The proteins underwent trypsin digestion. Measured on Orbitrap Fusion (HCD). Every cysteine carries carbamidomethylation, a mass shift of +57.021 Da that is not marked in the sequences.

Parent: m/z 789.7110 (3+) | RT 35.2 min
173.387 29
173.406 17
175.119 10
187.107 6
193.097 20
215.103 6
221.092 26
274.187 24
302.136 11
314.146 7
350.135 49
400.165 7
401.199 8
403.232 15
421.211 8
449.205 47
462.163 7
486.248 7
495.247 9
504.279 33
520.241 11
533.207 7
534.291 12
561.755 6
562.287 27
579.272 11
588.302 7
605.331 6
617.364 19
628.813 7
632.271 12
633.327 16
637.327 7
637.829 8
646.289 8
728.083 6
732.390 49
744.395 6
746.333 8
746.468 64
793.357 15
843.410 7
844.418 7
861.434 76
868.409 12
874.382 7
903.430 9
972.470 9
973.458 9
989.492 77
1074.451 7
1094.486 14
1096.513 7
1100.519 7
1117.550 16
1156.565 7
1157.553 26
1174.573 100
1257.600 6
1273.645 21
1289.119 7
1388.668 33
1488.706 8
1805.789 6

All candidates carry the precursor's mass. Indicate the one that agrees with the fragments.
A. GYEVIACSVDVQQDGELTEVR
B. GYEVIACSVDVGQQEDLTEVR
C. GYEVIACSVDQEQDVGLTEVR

It's B: GYEVIACSVDVGQQEDLTEVR. How many b and y ions match? 17 for A, 22 for B and 16 for C.

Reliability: very strong
Peak assignments: {"175.119": "y(1)", "274.187": "y(2)", "403.232": "y(3)", "504.279": "y(4)", "617.364": "y(5)", "732.390": "y(6)", "861.434": "y(7)", "989.492": "y(8)", "495.247": "y(8)++", "1117.550": "y(9)", "1174.573": "y(10)", "1273.645": "y(11)", "637.327": "y(11)++", "1388.668": "y(12)", "903.430": "y(16)++", "221.092": "b(2)", "350.135": "b(3)", "449.205": "b(4)", "562.287": "b(5)", "633.327": "b(6)", "793.357": "b(7)", "1094.486": "b(10)", "972.470": "y(8)-NH3", "486.248": "y(8)-H2O++", "1100.519": "y(9)-NH3", "1156.565": "y(10)-H2O", "1157.553": "y(10)-NH3", "579.272": "y(10)-NH3++", "628.813": "y(11)-NH3++", "193.097": "a(2)", "421.211": "a(4)", "534.291": "a(5)", "605.331": "a(6)", "187.107": "int(SV)", "215.103": "int(VD)", "302.136": "int(SVD)", "314.146": "int(GQQ)", "637.829": "y(11)++ isotope"}